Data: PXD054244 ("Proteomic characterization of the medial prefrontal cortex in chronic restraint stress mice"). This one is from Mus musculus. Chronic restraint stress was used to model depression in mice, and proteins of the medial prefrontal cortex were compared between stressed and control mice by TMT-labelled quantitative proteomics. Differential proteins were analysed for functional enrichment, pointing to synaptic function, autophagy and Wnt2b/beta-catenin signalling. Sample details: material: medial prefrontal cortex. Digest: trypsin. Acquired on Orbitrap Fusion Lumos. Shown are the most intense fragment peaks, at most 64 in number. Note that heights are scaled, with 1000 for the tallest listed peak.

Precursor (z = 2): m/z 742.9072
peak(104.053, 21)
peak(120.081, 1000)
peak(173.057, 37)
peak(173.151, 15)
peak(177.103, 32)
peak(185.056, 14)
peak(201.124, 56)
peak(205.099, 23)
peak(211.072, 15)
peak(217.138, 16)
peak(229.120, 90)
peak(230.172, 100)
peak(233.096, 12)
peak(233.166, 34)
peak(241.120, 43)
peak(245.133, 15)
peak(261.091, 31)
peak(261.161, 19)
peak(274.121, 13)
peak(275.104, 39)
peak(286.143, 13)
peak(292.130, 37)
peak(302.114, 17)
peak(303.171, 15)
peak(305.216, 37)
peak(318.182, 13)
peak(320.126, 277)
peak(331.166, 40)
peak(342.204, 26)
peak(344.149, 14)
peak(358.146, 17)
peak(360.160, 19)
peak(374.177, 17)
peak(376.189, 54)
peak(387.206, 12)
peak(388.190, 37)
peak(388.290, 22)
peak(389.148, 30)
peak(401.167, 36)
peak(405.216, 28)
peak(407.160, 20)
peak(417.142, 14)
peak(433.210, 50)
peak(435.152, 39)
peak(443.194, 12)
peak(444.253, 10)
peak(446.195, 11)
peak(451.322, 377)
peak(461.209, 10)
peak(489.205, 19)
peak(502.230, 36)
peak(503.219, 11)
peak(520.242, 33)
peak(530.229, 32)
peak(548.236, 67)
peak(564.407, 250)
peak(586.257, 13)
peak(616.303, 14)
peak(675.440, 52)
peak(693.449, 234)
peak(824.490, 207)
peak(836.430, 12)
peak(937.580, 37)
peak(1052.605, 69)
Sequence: (+42.01)-M(+15.99)ASSILEMIK(+304.21)
Posterior probability: 55%
Runners-up: (+42.01)-M(+15.99)ASSILMEIK(+304.21) (45%)
These differ by one swap of neighbours.
Measured neutral mass: 1483.800 Da
Labelled peaks (first sequence): 451.322 (y1), 564.407 (y2), 824.490 (y4), 937.580 (y5), 261.091 (b2), 435.152 (b4), 548.236 (b5), 417.142 (b4-H2O), 530.229 (b5-H2O), 233.096 (a2), 320.126 (a3), 407.160 (a4), 520.242 (a5), 374.177 (internal LEM), 104.053 (immonium M), 305.216 (cleaved tag)